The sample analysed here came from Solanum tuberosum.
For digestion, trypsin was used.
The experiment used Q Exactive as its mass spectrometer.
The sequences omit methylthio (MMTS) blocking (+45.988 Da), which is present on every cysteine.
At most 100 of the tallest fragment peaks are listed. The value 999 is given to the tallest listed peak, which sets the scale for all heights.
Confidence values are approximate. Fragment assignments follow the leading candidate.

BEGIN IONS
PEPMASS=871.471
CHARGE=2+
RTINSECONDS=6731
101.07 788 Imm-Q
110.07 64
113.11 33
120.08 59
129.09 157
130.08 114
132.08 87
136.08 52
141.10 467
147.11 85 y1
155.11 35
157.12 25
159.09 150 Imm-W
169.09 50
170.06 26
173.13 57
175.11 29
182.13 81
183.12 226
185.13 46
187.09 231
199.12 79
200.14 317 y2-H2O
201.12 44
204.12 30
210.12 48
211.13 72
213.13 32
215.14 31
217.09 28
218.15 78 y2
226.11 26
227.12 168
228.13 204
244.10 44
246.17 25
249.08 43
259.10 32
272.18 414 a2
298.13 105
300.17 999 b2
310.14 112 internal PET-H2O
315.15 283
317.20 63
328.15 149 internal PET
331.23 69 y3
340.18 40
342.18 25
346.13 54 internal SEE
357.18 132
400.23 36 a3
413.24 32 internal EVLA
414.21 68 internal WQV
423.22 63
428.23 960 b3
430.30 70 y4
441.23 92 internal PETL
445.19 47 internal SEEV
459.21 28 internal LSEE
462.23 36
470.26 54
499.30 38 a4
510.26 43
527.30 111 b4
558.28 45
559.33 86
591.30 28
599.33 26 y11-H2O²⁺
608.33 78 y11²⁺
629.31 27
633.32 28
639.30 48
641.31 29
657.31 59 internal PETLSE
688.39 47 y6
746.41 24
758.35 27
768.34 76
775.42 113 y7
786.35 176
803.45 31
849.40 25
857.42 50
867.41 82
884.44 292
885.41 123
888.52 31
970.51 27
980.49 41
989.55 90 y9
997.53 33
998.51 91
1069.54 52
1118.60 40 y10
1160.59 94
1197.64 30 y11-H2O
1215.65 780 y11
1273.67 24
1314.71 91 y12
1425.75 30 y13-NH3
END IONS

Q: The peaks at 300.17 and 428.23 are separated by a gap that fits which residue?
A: The spacing of 128.06 matches glutamine (Q), whose residue mass is 128.06.

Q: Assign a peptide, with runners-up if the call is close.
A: LWQVPETLSEEVLAK
Chance of being right: 99%

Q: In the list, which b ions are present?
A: b2, b3 and b4.

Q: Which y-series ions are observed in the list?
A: y1, y2, y3, y4, y6, y7, y9, y10, y11 and y12.

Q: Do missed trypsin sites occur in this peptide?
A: None were missed.

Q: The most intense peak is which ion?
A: The ion b2 accounts for m/z 300.17: the first 2 residues (LW), charge 1+.